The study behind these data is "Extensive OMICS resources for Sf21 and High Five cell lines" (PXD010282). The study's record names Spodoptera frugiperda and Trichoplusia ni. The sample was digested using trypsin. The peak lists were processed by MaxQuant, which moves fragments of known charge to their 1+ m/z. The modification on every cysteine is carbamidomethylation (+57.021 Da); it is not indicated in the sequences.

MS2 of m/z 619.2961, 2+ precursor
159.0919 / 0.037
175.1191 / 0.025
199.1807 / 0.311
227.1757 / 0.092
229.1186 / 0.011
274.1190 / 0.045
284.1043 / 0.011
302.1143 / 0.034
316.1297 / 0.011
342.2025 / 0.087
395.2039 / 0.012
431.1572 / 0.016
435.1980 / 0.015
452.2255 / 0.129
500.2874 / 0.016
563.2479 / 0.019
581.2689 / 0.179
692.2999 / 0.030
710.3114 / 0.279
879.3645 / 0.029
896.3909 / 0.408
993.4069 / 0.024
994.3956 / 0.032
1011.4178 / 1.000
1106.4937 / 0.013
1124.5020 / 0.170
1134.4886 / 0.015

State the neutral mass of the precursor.
By the relation M = (m/z − 1.00728) × 2, M is 1236.578 Da.

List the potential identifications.
LLDWEEGGYR - 0.99

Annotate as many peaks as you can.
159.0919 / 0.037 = immonium W
175.1191 / 0.025 = y_1+
199.1807 / 0.311 = a_2+
227.1757 / 0.092 = b_2+
229.1186 / 0.011 = int(LD)
274.1190 / 0.045 = int(DW-CO)
284.1043 / 0.011 = unassigned
302.1143 / 0.034 = int(DW)
316.1297 / 0.011 = int(WE)
342.2025 / 0.087 = b_3+
395.2039 / 0.012 = y_3+
431.1572 / 0.016 = int(DWE)
435.1980 / 0.015 = y_4-NH3+
452.2255 / 0.129 = y_4+
500.2874 / 0.016 = unassigned
563.2479 / 0.019 = unassigned
581.2689 / 0.179 = y_5+
692.2999 / 0.030 = y_6-H2O+
710.3114 / 0.279 = y_6+
879.3645 / 0.029 = y_7-NH3+
896.3909 / 0.408 = y_7+
993.4069 / 0.024 = y_8-H2O+
994.3956 / 0.032 = y_8-NH3+
1011.4178 / 1.000 = y_8+
1106.4937 / 0.013 = y_9-H2O+
1124.5020 / 0.170 = y_9+
1134.4886 / 0.015 = unassigned

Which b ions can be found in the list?
b2 and b3.

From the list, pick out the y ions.
y1, y3, y4, y5, y6, y7, y8 and y9.

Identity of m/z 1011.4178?
The peak at m/z 1011.4178 is assigned to y_8+, which represents the last 8 residues (DWEEGGYR), charge 1+.